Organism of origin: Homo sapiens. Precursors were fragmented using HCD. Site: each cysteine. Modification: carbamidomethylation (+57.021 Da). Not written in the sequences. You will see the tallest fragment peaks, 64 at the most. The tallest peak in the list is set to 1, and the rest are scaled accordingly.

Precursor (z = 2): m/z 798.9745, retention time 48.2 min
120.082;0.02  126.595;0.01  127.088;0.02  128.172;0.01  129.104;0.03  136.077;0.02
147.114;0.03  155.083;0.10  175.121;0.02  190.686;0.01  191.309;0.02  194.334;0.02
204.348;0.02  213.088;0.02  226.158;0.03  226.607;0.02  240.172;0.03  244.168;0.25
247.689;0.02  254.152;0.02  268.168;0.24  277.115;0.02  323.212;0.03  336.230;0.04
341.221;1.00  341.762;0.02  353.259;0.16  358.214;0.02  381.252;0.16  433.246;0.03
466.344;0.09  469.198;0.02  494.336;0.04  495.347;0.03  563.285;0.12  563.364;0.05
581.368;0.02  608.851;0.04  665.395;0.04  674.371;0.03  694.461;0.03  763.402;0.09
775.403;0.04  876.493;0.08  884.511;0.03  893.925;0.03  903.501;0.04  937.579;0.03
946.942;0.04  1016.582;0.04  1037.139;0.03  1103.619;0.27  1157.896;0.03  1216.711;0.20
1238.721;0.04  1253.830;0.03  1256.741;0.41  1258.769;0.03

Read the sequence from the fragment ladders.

Precursor m/z 798.9745, charge 2+, neutral mass 1595.934 Da.

From a start of water plus a proton (19.018), the y ions read from the C-terminal end:
y1 147.114: +128.096 = K
y2 244.168: +97.054 = P
y3 341.221: +97.053 = P
y? 775.403: +434.182 = an unassigned stretch
y? 903.501: +128.098 = K
y? 1016.582: +113.081 = L/I
y? 1103.619: +87.037 = S
y? 1216.711: +113.092 = L/I
The gap from the last y ion to the whole peptide (MH+) is 380.23, which corresponds to an unassigned stretch

For the b series, read from the N-terminus and start from a proton (1.007):
b2 155.083: +154.076 = a gap that could be G + P
b3 268.168: +113.085 = L/I
b4 381.252: +113.084 = L/I
b5 494.336: +113.084 = L/I
b6 581.368: +87.032 = S
b7 694.461: +113.093 = L/I
b9 937.579: +243.118 = a gap that could be D + K, or G + W, or R + S
b? 1256.741: +319.162 = a gap that could be R + Y
Step from the final b ion to the whole peptide (MH+ - H2O): 322.19 = an unassigned stretch

b 937.579 plus y 775.403 differs from the neutral mass plus two protons by 115.03 = D

Partial sequence: (154.076 Da)LLLSLKD(319.162 Da)PPK. Leu and Ile weigh the same, so both are written L.

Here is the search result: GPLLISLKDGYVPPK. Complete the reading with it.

GP weighs 154.074, for the gap of 154.076.
GYV weighs 319.153, for the gap of 319.162.
Calculated mass 1595.929 Da; observed 1595.934 Da.

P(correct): 99%
Annotated peaks:
* 127.088 = a2
* 129.104 = y1-H2O
* 136.077 = Imm-Y
* 147.114 = y1
* 155.083 = b2
* 226.158 = y2-H2O
* 240.172 = a3
* 244.168 = y2
* 268.168 = b3
* 323.212 = y3-H2O
* 341.221 = y3
* 353.259 = a4
* 381.252 = b4
* 466.344 = a5
* 494.336 = b5
* 563.364 = b6-H2O
* 581.368 = b6
* 608.851 = y11 2+
* 665.395 = y12 2+
* 694.461 = b7
* 775.403 = y7
* 903.501 = y8
* 937.579 = b9
* 1016.582 = y9
* 1103.619 = y10
* 1216.711 = y11
* 1238.721 = b12-H2O
* 1256.741 = b12